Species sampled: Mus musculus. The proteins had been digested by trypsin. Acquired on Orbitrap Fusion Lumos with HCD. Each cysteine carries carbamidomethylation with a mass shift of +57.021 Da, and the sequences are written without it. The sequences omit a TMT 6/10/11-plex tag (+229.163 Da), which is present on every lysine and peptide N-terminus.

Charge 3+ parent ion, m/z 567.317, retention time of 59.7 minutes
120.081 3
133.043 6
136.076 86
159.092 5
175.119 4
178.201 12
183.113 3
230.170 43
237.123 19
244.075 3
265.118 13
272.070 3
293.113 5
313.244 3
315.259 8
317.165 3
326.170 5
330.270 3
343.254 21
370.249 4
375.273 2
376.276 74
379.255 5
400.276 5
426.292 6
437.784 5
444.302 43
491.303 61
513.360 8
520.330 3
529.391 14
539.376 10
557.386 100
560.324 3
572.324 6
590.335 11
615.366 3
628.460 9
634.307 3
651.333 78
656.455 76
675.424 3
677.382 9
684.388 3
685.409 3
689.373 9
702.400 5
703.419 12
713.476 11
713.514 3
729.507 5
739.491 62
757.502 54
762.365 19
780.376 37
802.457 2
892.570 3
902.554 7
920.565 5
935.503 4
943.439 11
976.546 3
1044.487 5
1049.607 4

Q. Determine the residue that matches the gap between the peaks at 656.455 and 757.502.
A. The residue mass of threonine (T) is 101.048, which matches the gap of 101.047.

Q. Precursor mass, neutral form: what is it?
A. 1698.929 Da, where the mass equals 3 times (m/z − 1.00728).

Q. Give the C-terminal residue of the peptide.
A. Lysine, symbol K.

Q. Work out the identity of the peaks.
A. 376.28 is y1 +K, 491.30 is y2 +D, 651.33 is y3 +C, 326.17 is y3(2+), 780.38 is y4 +E, 943.44 is y5 +Y, 1044.49 is y6 +T, 343.25 is b1 +I, 444.30 is b2 +T, 557.39 is b3 +L, 656.46 is b4 +V, 757.50 is b5 +T, 920.57 is b6 +Y, 1049.61 is b7 +E, 634.31 is y3-NH3, 317.17 is y3-H2O(2+), 762.37 is y4-H2O, 426.29 is b2-H2O, 539.38 is b3-H2O, 739.49 is b5-H2O, 902.55 is b6-H2O, 315.26 is a1, 529.39 is a3, 628.46 is a4, 729.51 is a5, 892.57 is a6, 237.12 is TY-CO internal, 265.12 is TY internal, 293.11 is YE internal, 133.04 is imm(C(cam)), 136.08 is imm(Y), 230.17 is intact tag

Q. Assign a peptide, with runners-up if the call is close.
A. ITLVTYECDK (99%)
Further peaks fit a co-eluting peptide: LASNSPVLPQAFAR (3+, m/z 567.33): 175.12 is y1, 615.37 is b4, 689.37 is y6, 702.40 is b5, 802.46 is y7